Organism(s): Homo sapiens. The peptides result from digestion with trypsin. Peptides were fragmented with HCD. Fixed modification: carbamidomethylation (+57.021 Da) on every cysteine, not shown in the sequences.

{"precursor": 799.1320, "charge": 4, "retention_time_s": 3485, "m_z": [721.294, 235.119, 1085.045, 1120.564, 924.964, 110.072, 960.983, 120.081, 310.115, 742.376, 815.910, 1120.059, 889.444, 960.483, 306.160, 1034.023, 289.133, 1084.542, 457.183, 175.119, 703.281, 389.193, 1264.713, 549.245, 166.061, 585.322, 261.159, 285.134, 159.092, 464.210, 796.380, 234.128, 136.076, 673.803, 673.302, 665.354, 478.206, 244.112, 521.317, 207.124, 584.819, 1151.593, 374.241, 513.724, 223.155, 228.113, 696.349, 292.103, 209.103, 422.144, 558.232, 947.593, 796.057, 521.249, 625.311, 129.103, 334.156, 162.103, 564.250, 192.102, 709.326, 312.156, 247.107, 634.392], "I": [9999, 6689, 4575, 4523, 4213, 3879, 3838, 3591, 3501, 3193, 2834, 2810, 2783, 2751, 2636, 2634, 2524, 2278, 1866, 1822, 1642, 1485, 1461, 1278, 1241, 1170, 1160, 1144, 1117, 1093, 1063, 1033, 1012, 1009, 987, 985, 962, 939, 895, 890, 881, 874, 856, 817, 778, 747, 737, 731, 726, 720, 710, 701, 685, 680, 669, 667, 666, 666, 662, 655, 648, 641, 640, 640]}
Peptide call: YTFHGDPHATFAAFFGGSNPFEIFFGRR [good]
Modifications: none | Formula: C153H201N39O38 | Backbone bonds with an ion: 12 of 27 | Species: Homo sapiens | Observed mass: 3192.499 Da | Stretches of unproven order: Y1-H4, G5-D6, P7-H8, G16-N19, P20-R27
Peak annotations:
110.072	imm. H
120.081	imm. F
136.076	imm. Y
175.119	y1
207.124	PH-CO internal
209.103	HA internal
235.119	PH internal
247.107	b2-H2O
261.159	IF internal
285.134	FH internal
310.115	HGD internal
457.183	FHGD internal
478.206	b8^2
513.724	b9^2
521.249	a4
549.245	b4
564.250	b10^2
584.819	y9^2
585.322	y9^2 isotope
625.311	PHATFA internal
665.354	y5-NH3
673.302	b12^2
673.803	b12^2 isotope
703.281	b6-H2O
721.294	b6
742.376	y13^2
815.910	y14^2
889.444	y15^2
924.964	y16^2
960.483	y17^2
960.983	y17^2 isotope
1034.023	y18^2
1084.542	y19^2
1085.045	y19^2 isotope
1120.059	y20^2
1120.564	y20^2 isotope
1151.593	y9-NH3